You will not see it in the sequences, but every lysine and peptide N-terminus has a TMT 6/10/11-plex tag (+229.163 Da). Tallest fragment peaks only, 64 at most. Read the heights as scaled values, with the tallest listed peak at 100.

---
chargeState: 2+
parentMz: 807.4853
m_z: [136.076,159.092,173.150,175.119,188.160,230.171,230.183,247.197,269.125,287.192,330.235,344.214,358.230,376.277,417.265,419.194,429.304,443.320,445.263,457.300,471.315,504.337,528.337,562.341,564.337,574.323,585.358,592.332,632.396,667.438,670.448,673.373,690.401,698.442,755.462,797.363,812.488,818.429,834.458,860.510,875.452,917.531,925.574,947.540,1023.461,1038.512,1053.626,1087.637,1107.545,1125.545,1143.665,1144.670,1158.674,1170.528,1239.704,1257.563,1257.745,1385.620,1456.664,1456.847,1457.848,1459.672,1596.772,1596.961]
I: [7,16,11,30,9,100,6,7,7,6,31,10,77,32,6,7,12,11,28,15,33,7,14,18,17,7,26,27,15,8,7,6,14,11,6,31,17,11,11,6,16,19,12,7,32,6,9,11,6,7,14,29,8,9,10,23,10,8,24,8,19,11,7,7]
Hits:
- QLPVLSDQQK | firm, 99%
Modifications: only the fixed ones
Mass error: +0.4 ppm
Organism: Canis lupus
Neutral mass: 1612.956 Da
Marked peaks: intact tag (230.171), a1+ (330.235), b1+ (358.230), y1+ (376.277), a2+ (443.320), b2+ (471.315), y2+ (504.337), y3+ (632.396), b4+ (667.438), y5+ (834.458), y6+ (947.540), y8+ (1143.665)

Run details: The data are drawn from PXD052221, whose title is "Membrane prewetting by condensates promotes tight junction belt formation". Species of origin: Canis lupus familiaris. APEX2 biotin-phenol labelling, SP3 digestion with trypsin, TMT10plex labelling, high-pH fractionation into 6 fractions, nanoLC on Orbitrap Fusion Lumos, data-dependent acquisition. Sample conditions: strain: MDCK-II. Enzyme: trypsin. Analysis was carried out on Orbitrap Fusion Lumos.